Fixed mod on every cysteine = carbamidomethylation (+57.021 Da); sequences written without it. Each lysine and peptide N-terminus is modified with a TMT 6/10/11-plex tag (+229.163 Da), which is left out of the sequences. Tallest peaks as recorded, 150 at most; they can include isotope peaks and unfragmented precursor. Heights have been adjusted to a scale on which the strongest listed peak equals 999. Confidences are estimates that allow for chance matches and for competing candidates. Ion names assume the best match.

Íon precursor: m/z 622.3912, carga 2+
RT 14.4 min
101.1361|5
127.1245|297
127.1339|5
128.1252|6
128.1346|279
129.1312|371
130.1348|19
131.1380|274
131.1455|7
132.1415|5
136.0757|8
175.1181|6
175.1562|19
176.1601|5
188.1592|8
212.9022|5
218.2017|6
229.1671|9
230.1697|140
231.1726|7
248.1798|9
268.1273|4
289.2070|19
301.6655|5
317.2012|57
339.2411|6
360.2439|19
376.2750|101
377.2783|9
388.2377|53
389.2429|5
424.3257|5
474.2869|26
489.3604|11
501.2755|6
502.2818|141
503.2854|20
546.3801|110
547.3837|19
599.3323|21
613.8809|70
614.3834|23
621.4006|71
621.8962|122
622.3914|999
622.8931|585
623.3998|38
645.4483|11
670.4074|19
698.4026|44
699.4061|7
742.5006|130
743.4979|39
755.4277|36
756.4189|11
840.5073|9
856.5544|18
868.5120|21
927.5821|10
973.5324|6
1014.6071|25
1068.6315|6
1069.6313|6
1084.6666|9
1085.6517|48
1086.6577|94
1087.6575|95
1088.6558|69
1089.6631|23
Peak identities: tag reporter (127.1245), tag reporter (127.1339), tag reporter (128.1252), tag reporter (128.1346), tag reporter (129.1312), tag reporter (130.1348), tag reporter (131.1380), tag reporter (131.1455), tag reporter isotope (132.1415), whole tag (230.1697), whole tag isotope (231.1726), a1 (289.2070), b1 (317.2012), a2 (360.2439), y1 (376.2750), y1 isotope (377.2783), b2 (388.2377), b2 isotope (389.2429), a3 (474.2869), y2 (489.3604), b3 (502.2818), b3 isotope (503.2854), y3 (546.3801), y3 isotope (547.3837), b4 (599.3323), precursor-NH3²⁺ (613.8809), precursor-NH3²⁺ isotope (614.3834), precursor²⁺ (622.3914), precursor²⁺ isotope (622.8931), precursor²⁺ 2nd isotope (623.3998), y4 (645.4483), a5 (670.4074), b5 (698.4026), b5 isotope (699.4061), y5 (742.5006), y5 isotope (743.4979), b6 (755.4277), a7 (840.5073), b7 (868.5120), y7 (927.5821)
Proposed sequence: SANPVGIK (prob. 0.99)
Modifications: only the fixed ones; Molecular formula: C50[13C]8H100N12[15N]2O15; Precursor mass error: -1.9 ppm; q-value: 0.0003; Observed mass: 1242.768 Da

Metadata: The material is from Qipengyuania flava. Sample details: strain: 21-3; genome: CP032228; material: cells; genotype: wild type; medium: 2216E marine broth in artificial seawater. Digestion protease: trypsin. MS instrument: Q Exactive Plus | fragmentation: HCD.